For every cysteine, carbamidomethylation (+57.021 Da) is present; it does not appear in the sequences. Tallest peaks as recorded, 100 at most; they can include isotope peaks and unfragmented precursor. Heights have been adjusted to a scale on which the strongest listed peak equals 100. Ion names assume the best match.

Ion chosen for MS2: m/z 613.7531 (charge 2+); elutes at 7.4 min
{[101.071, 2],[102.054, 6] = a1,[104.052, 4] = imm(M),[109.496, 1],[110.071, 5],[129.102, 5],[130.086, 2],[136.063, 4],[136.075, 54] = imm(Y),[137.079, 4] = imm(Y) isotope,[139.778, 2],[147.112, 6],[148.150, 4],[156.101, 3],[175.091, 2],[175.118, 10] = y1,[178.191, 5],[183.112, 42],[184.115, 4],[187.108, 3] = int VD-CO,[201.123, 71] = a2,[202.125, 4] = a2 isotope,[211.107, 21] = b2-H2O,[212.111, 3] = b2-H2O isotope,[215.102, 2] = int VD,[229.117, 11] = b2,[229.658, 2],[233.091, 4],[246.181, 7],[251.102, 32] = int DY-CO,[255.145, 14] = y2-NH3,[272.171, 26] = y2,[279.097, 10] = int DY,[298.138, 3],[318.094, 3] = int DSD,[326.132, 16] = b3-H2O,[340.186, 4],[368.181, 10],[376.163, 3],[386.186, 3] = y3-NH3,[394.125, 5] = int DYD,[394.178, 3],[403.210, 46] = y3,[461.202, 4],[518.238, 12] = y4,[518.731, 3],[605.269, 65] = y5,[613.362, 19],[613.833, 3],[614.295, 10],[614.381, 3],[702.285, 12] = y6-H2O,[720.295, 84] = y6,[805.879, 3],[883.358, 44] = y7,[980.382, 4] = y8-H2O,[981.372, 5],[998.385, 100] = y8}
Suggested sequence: EVDYDSDMPR (prob. 99%)
Mods: none; Elemental formula: C50H75N13O21S; Calculated monoisotopic mass: 1225.4921 Da; Precursor mass error: -0.4 ppm; Bond coverage: 8 of 9; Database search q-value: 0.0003; Neutral mass: 1225.492 Da; Order taken from the database: E1-V2

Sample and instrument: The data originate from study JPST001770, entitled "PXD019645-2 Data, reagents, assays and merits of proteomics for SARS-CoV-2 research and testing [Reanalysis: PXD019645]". For digestion, trypsin was used. Acquired on Orbitrap Fusion Lumos.